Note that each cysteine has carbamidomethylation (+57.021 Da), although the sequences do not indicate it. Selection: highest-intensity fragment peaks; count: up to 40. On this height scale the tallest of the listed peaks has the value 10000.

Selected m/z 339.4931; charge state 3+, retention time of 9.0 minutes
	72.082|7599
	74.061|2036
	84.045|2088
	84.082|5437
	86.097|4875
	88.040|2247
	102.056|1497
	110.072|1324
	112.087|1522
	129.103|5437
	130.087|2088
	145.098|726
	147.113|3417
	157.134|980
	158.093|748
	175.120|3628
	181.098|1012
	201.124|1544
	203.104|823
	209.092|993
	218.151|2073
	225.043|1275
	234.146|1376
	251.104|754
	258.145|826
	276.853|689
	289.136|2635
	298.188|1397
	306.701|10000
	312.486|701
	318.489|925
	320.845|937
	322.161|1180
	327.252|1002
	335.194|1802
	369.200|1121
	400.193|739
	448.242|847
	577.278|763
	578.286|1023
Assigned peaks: y1 147.113, y1(2+) 74.061, y3(2+) 203.104, b4 400.193, y1-H2O 129.103, y1-NH3 130.087, y2-H2O 258.145, imm E-H2O 84.045, imm K-NH3 84.082, imm D 88.040, imm E 102.056, imm R-NH3 112.087
Candidates:
- REGGDPEEK, 90%
Calculated mass: 1015.4571 Da; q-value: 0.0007; Protein: Multiple myeloma tumor-associated protein 2 (MMTAG2, Q9BU76); Residues: 105-113; Protein's organism: Homo sapiens; Neutral mass: 1015.457 Da; Residues whose order the peaks leave open: R1-G4, D5-P6

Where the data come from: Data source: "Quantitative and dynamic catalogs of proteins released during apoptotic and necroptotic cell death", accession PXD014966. Origin (species): Homo sapiens. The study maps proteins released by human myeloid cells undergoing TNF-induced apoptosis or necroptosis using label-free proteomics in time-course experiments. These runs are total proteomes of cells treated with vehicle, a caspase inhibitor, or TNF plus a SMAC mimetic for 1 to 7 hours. Experimental condition: time: 3 h; method: label-free. Digested with trypsin. Fragmented using HCD.